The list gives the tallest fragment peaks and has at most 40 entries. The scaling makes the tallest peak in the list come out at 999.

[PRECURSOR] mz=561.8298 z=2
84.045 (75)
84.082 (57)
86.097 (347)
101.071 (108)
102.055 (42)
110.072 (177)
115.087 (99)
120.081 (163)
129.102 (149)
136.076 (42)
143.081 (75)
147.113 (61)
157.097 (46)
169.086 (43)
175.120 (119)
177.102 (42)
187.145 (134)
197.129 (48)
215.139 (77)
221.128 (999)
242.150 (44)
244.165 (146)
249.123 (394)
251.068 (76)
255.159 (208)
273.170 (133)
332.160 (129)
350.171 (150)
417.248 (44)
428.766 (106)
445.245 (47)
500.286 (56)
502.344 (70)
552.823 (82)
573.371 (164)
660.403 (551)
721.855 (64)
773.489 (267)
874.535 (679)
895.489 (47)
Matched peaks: 175.120 [y1] | 573.371 [y5] | 660.403 [y6] | 773.489 [y7] | 874.535 [y8] | 249.123 [b2] | 350.171 [b3] | 428.766 [y8-H2O++] | 332.160 [b3-H2O] | 445.245 [b4-H2O] | 221.128 [a2] | 552.823 [precursor-H2O++] | 187.145 [int. TL-CO] | 197.129 [int. TL-H2O] | 215.139 [int. TL] | 86.097 [imm(L/I)] | 120.081 [imm(F)]
Peptide candidates: {"TFTLSATLLR": "99%"}
Molecular formula: C51H87N13O15
Monoisotopic mass: 1121.6445 Da
Explained intensity: 70%
Protein: Zinc finger protein 629 (ZNF629, Q9UEG4)
Location: 382-391
Organism: Homo sapiens
Residues whose order the peaks leave open: T1-F2, A6-L9

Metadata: The sample was prepared from Homo sapiens. Cleaved with trypsin. The experiment used HCD for fragmentation.